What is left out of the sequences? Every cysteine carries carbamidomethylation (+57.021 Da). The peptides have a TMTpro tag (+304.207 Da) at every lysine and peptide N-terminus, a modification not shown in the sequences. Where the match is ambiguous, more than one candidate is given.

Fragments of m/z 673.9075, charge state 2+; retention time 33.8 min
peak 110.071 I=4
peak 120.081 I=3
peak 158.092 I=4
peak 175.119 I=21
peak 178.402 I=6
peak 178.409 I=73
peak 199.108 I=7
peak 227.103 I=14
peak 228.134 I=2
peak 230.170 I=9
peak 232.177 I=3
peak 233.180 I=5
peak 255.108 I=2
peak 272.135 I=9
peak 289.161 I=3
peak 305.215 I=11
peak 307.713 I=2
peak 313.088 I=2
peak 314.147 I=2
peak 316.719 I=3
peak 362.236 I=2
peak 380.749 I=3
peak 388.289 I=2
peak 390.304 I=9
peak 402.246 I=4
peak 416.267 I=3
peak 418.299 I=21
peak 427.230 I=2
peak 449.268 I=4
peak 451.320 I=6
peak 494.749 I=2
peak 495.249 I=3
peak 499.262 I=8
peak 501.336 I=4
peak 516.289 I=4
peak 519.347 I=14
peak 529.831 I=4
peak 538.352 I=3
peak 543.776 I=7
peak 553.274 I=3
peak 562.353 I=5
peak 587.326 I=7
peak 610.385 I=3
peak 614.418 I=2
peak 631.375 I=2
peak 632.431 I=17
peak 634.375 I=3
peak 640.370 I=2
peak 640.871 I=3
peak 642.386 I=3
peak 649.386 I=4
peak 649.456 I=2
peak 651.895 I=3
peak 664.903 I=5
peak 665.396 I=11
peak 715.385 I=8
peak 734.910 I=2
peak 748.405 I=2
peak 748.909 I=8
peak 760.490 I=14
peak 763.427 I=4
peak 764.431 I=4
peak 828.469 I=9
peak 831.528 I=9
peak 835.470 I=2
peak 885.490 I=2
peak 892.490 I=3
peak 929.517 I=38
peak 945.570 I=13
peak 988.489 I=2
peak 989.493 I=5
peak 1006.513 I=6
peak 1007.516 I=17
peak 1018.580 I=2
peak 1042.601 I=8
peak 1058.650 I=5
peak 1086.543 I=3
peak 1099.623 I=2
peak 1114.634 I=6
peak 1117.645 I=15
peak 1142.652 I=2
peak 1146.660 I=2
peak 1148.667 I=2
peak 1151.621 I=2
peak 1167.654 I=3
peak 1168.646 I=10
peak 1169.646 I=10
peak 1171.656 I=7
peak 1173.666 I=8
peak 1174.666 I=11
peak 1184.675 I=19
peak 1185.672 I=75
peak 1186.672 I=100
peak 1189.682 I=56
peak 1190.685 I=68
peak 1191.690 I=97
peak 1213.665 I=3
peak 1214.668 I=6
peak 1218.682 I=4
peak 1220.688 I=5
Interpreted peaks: y1 +R (175.119), y2 +N (289.161), y3 +L (402.246), y4 +N (516.289), y5 +A (587.326), y6 +Q (715.385), y7 +I (828.469), y8 +T (929.517), b1 +L (418.299), b2 +T (519.347), b3 +I (632.431), b4 +Q (760.490), b5 +A (831.528), b6 +N (945.570), b7 +L (1058.650), y1-NH3 (158.092), y2-NH3 (272.135), y4-NH3 (499.262), b2-H2O (501.336), b3-H2O (614.418), a1 (390.304), parent-H2O²⁺ (664.903), parent-NH3²⁺ (665.396), int(QAN) (314.147), int(IQAN) (427.230), tag ion (305.215)
Peptide call: LTIQANLNR (prob. 99%)
PTMs: only the fixed ones
Calculated monoisotopic mass: 1345.8002 Da
Backbone bonds with an ion: 8 of 8
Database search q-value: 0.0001
Protein match: General transcription factor 3C polypeptide 4 (GTF3C4, Q9UKN8)
Residues: 191-199
Organism: Homo sapiens
Precursor neutral mass: 1345.800 Da

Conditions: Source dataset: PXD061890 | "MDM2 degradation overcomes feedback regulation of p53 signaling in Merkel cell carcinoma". The biological source of the sample is Homo sapiens. Enzymatic digestion was performed using trypsin. Acquisition details: instrument Orbitrap Fusion Lumos, fragmentation HCD.